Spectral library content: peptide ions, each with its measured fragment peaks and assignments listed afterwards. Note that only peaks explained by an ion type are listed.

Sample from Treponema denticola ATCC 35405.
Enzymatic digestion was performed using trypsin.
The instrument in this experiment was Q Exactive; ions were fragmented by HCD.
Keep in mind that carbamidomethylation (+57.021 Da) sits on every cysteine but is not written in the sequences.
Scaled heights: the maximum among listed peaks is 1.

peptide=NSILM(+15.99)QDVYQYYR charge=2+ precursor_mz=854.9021
* 136.08 Th / 0.334 (immonium Y)
* 158.09 Th / 0.123 (y1-NH3)
* 174.09 Th / 0.430 (a2)
* 175.12 Th / 0.548 (y1)
* 184.07 Th / 0.246 (b2-H2O)
* 202.08 Th / 0.858 (b2)
* 261.13 Th / 0.188 (internal LM(+15.99))
* 276.10 Th / 0.154 (internal M(+15.99)Q)
* 287.17 Th / 0.122 (a3)
* 292.13 Th / 0.193 (internal YQ)
* 297.16 Th / 0.667 (b3-H2O)
* 298.14 Th / 0.171 (b3-NH3)
* 315.17 Th / 1.000 (b3)
* 321.16 Th / 0.126 (y2-NH3)
* 338.18 Th / 0.283 (y2)
* 501.25 Th / 0.314 (y3)
* 629.31 Th / 0.288 (y4)
* 792.37 Th / 0.567 (y5)
* 891.44 Th / 0.673 (y6)
* 1006.47 Th / 0.476 (y7)
* 1117.50 Th / 0.254 (y8-NH3)
* 1134.52 Th / 0.666 (y8)
* 1217.56 Th / 0.731 (y9-CH4SO)
* 1281.56 Th / 0.121 (y9)
* 1330.64 Th / 0.693 (y10-CH4SO)
Confidence: 99%

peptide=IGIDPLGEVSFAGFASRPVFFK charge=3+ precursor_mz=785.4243
* 120.08 Th / 1.000 (immonium F)
* 129.10 Th / 0.334 (y1-H2O)
* 130.09 Th / 0.207 (y1-NH3)
* 143.12 Th / 0.367 (a2)
* 147.11 Th / 0.331 (y1)
* 171.11 Th / 0.594 (b2)
* 183.15 Th / 0.800 (internal PL-CO)
* 185.09 Th / 0.176 (internal DP-CO)
* 187.07 Th / 0.226 (internal GE)
* 201.12 Th / 0.163 (internal ID-CO)
* 211.14 Th / 0.393 (internal PL)
* 213.09 Th / 0.222 (internal DP)
* 229.12 Th / 0.204 (internal ID)
* 268.17 Th / 0.274 (internal PLG)
* 286.14 Th / 0.422 (internal GID)
* 294.18 Th / 0.234 (y2)
* 300.16 Th / 0.143 (internal LGE)
* 326.17 Th / 0.152 (internal IDP)
* 383.19 Th / 0.213 (internal GIDP)
* 397.21 Th / 0.481 (internal PLGE)
* 399.22 Th / 0.291 (b4)
* 441.25 Th / 0.137 (y3)
* 496.28 Th / 0.198 (b5)
* 637.37 Th / 0.176 (y5)
* 873.46 Th / 0.149 (y16++)
* 880.50 Th / 0.150 (y7)
* 951.54 Th / 0.261 (y8)
* 1155.63 Th / 0.587 (y10)
* 1226.67 Th / 0.480 (y11)
* 1373.74 Th / 0.252 (y12)
* 1460.77 Th / 0.457 (y13)
* 1559.84 Th / 0.147 (y14)
* 1560.84 Th / 0.158 (y14 M+1)
* 1745.90 Th / 0.135 (y16)
Confidence: 98%

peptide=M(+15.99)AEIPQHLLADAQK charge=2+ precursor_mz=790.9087
* 129.10 Th / 0.222 (y1-H2O)
* 130.09 Th / 0.122 (y1-NH3)
* 147.11 Th / 0.196 (y1)
* 155.08 Th / 0.260 (b2-CH4SO)
* 191.09 Th / 0.221 (a2)
* 219.08 Th / 1.000 (b2)
* 226.12 Th / 0.108 (internal PQ)
* 251.15 Th / 0.074 (internal HL)
* 258.15 Th / 0.112 (y2-NH3)
* 275.17 Th / 0.060 (y2)
* 284.12 Th / 0.293 (b3-CH4SO)
* 330.11 Th / 0.070 (b3-H2O)
* 346.21 Th / 0.135 (y3)
* 348.12 Th / 0.972 (b3)
* 363.18 Th / 0.168 (internal PQH)
* 397.21 Th / 0.070 (b4-CH4SO)
* 461.23 Th / 0.061 (y4)
* 476.26 Th / 0.190 (internal IPQH)
* 532.27 Th / 0.127 (y5)
* 560.81 Th / 0.120 (y10++)
* 589.35 Th / 0.170 (internal PQHLL)
* 645.36 Th / 0.186 (y6)
* 660.39 Th / 0.124 (internal PQHLLA)
* 758.44 Th / 0.155 (y7)
* 895.50 Th / 0.200 (y8)
* 1120.61 Th / 0.512 (y10)
Confidence: 99%